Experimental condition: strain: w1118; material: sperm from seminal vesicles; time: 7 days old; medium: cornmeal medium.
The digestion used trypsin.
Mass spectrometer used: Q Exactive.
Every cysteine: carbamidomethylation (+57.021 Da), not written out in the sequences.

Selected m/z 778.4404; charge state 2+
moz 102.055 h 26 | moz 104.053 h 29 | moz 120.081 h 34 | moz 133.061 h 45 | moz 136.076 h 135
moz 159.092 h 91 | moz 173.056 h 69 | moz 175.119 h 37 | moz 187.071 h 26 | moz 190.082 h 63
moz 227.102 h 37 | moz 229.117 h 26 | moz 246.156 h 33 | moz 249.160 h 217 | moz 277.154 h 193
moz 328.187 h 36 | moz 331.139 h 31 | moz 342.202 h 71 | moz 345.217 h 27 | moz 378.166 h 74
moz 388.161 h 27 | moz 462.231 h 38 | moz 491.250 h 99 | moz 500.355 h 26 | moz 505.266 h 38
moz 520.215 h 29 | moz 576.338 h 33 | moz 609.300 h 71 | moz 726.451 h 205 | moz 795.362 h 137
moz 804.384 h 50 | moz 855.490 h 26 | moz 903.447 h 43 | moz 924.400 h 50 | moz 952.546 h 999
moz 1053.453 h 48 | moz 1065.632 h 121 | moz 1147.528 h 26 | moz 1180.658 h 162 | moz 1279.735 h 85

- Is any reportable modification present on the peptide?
  Nope.

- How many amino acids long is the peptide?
  Length: 13 residues.

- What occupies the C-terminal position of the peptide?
  That is arginine (R).

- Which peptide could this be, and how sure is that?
  LYVDLPEPEIVLR
Match probability: 99%

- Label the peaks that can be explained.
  {"175.119": "y1", "500.355": "y4", "726.451": "y6", "855.490": "y7", "952.546": "y8", "1065.632": "y9", "1180.658": "y10", "1279.735": "y11", "277.154": "b2", "491.250": "b4", "249.160": "a2", "227.102": "internal PE", "229.117": "internal DL", "328.187": "internal VDL", "342.202": "internal EIV", "378.166": "internal YVD", "102.055": "imm. E", "136.076": "imm. Y"}
Further peaks fit a co-eluting peptide: AFVHWYVGEGMEEGEFSEAR (3+), giving y2 246.156, y4 462.231, y5 609.300, y7 795.362, b6 804.384, b7 903.447, y8 924.400, y9 1053.453